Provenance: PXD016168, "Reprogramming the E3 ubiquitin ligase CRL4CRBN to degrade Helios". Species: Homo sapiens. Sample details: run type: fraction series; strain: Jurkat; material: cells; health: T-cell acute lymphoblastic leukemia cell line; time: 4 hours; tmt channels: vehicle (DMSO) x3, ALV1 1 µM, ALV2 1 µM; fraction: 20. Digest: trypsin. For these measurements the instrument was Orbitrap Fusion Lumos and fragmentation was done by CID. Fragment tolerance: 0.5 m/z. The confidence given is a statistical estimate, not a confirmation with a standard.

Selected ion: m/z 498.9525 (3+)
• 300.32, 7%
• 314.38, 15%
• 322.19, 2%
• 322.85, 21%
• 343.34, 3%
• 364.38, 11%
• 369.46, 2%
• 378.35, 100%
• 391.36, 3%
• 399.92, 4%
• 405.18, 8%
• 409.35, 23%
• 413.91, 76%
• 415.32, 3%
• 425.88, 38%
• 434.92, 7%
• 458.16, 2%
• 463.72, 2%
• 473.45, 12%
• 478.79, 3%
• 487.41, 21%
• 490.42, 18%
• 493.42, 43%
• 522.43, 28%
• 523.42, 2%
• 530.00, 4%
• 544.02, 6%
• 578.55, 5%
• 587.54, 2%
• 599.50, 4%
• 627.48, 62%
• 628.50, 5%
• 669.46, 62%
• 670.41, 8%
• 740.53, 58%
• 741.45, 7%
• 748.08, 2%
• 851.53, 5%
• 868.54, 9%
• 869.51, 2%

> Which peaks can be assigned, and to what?
322.19 → y2 +FR
409.35 → y3 +S
522.43 → y4 +I
669.46 → y5 +F
740.53 → y6 +A
868.54 → y7 +Q
434.92 → y7++
343.34 → b1 +(+229.16)-L
490.42 → b2 +F
627.48 → b3 +H
314.38 → b3++
378.35 → b4++ +Q
413.91 → b5++ +A
487.41 → b6++ +F
544.02 → b7++ +I
587.54 → b8++ +S
391.36 → y3-H2O
851.53 → y7-NH3
425.88 → y7-H2O++
578.55 → b8-H2O++
599.50 → a3
405.18 → b5-H2O++ or b5-NH3++
493.42 → precursor-H2O+++
523.42 → y4 iso1
628.50 → b3 iso1
670.41 → y5 iso1
741.45 → y6 iso1
869.51 → y7 iso1

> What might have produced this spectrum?
(+229.16)-LFHQAFISFR 99%

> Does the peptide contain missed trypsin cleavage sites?
Missed sites: 0.